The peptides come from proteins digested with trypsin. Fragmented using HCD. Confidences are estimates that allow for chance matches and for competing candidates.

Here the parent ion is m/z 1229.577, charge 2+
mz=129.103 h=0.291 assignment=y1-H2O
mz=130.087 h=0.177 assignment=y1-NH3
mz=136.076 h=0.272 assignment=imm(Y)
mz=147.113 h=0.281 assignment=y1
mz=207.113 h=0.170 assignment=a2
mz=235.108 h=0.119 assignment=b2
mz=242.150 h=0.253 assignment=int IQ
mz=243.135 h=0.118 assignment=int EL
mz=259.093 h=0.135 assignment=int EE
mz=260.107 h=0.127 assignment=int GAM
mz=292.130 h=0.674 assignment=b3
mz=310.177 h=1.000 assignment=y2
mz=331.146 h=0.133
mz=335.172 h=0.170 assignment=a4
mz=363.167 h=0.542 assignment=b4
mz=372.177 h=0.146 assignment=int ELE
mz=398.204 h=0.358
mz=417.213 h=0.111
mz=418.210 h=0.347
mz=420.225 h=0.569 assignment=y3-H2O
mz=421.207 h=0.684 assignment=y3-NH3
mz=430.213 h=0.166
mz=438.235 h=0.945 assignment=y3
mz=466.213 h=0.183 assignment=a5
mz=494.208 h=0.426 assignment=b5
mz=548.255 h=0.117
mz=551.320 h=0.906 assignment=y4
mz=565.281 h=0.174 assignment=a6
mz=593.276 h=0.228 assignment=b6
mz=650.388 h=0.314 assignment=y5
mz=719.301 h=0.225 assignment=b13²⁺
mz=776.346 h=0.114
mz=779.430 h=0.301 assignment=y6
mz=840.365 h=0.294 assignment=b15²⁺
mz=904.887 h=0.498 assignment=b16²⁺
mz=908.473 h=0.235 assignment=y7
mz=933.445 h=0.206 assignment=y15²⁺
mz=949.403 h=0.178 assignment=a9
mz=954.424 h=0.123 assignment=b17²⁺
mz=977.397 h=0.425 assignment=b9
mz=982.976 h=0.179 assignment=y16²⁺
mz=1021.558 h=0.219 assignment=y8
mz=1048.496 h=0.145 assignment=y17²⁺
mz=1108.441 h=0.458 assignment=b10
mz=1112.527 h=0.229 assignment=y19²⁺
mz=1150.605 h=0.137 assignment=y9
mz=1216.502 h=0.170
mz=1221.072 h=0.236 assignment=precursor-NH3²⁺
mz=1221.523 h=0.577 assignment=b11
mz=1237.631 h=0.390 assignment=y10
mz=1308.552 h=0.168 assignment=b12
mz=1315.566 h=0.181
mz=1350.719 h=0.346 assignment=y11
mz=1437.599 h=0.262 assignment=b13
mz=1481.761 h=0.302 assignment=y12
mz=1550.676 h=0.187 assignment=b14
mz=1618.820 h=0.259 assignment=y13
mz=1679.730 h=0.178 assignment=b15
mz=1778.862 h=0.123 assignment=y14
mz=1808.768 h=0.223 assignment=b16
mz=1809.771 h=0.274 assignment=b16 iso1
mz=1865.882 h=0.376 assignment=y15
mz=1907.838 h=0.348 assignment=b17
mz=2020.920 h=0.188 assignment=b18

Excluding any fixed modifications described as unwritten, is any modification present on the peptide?
Yes, it carries carbamidomethylation on C8.

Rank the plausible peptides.
AYGAMVSC(+57.02)HMLSELEEVIQYK 99%

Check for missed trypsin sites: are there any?
No site was missed.

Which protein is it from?
Serine/threonine-protein kinase mTOR (MTOR, P42345), residues 1586 to 1606.

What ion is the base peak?
m/z 310.177, ion y2, the last 2 residues (YK), charge 1+.

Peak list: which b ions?
b2, b3, b4, b5, b6, b9, b10, b11, b12, b13, b14, b15, b16, b17 and b18.